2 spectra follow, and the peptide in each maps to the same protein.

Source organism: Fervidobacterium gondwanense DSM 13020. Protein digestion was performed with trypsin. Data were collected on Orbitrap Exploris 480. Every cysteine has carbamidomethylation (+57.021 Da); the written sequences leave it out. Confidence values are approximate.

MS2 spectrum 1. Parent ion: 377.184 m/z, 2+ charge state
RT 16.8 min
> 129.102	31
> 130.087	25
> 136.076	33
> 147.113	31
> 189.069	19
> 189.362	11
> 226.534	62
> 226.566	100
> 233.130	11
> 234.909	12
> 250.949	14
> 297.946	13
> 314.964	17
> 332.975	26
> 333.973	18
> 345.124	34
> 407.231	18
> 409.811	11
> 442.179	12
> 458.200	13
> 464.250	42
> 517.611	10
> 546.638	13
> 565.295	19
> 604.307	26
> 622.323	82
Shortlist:
  MGTGPYK (0.99)
Fragment assignments:
- 129.102: y1-H2O
- 130.087: y1-NH3
- 136.076: imm(Y)
- 147.113: y1
- 189.069: b2
- 407.231: y3
- 464.250: y4
- 565.295: y5
- 604.307: y6-H2O
- 622.323: y6

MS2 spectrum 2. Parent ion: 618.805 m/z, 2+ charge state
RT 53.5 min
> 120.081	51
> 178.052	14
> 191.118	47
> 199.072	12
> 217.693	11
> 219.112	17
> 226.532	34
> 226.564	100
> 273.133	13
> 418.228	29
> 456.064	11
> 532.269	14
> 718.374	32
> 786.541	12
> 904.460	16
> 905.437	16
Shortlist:
  AFNWSVNPSSK (0.99)
Fragment assignments:
- 120.081: imm(F)
- 191.118: a2
- 219.112: b2
- 418.228: y4
- 532.269: y5
- 718.374: y7
- 904.460: y8

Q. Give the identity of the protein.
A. Peptide/nickel transport system substrate-binding protein (SAMN02745226_00706, A0A1M7SBG3).

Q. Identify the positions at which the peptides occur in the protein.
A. MGTGPYK (253-259), AFNWSVNPSSK (342-352).

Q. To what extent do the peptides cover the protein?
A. They cover 18 of 616 residues (3%).